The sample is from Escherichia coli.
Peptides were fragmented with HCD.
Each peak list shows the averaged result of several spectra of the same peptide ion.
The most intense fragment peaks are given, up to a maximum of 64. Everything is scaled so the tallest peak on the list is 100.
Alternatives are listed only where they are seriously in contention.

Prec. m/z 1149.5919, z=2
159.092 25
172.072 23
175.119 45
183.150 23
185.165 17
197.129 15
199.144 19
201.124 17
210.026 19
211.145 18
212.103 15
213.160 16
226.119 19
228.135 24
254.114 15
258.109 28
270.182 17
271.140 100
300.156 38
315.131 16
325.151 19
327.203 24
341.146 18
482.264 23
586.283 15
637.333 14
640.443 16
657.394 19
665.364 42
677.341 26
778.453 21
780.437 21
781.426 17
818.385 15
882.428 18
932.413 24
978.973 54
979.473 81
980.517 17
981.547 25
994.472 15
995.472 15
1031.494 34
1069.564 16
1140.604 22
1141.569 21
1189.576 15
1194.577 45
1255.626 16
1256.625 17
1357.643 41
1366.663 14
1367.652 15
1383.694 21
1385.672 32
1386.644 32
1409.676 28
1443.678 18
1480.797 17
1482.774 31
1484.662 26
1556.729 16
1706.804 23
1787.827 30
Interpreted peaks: 172.072 [b2] | 254.114 [b3-NH3] | 270.182 [internal GVI] | 271.140 [b3] | 315.131 [internal QDA] | 327.203 [internal VVQ] | 665.364 [y6] | 778.453 [y7] | 1069.564 [y9] | 1140.604 [y10] | 1141.569 [b11-NH3] | 1255.626 [y11] | 1256.625 [y11 13C] | 1366.663 [y12-NH3] | 1367.652 [y12-NH3 13C] | 1383.694 [y12] | 1482.774 [y13]
Match: NGVIQGF(deam)VVQDAYQIGYQGIK (0.90)
Modifications: deamidation on F7 | Formula: C105H160N26O32 | Explained intensity: 27% | Order not fixed by the main ion series: N1-G2, I4-V8, Y13-Q14, G16-K21